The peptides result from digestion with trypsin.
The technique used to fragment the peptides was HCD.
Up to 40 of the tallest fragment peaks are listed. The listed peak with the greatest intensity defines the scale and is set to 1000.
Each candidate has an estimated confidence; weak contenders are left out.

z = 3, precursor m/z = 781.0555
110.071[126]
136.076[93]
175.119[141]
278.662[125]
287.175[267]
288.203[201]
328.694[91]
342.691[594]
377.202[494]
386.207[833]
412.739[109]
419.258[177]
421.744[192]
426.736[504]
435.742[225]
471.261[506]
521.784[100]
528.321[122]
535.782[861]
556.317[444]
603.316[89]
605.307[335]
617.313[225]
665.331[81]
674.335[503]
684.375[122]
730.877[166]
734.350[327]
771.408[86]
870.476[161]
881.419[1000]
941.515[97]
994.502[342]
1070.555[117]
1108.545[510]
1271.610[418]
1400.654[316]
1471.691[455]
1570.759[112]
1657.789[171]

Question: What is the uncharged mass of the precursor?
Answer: It is 2340.145 Da, since (m/z − 1.00728) × 3 gives that value.

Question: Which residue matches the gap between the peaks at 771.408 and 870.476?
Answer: They sit 99.068 apart, and that matches valine (V) (residue mass 99.068).

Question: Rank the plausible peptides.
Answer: (+304.21)-NHQSVAEYNIFEGMELR (prob. 99%)

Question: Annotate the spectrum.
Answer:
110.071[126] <immonium H>
136.076[93] <immonium Y>
175.119[141] <y1+>
278.662[125] <b2++>
287.175[267] <unassigned>
288.203[201] <y2+>
328.694[91] <unassigned>
342.691[594] <b3++>
377.202[494] <b4-H2O++>
386.207[833] <b4++>
412.739[109] <unassigned>
419.258[177] <b1+>
421.744[192] <unassigned>
426.736[504] <b5-H2O++>
435.742[225] <b5++>
471.261[506] <b6++>
521.784[100] <unassigned>
528.321[122] <a2+>
535.782[861] <b7++>
556.317[444] <b2+>
603.316[89] <unassigned>
605.307[335] <y5+>
617.313[225] <b8++>
665.331[81] <b9-H2O++>
674.335[503] <b9++>
684.375[122] <b3+>
730.877[166] <b10++>
734.350[327] <y6+>
771.408[86] <b4+>
870.476[161] <b5+>
881.419[1000] <y7+>
941.515[97] <b6+>
994.502[342] <y8+>
1070.555[117] <b7+>
1108.545[510] <y9+>
1271.610[418] <y10+>
1400.654[316] <y11+>
1471.691[455] <y12+>
1570.759[112] <y13+>
1657.789[171] <y14+>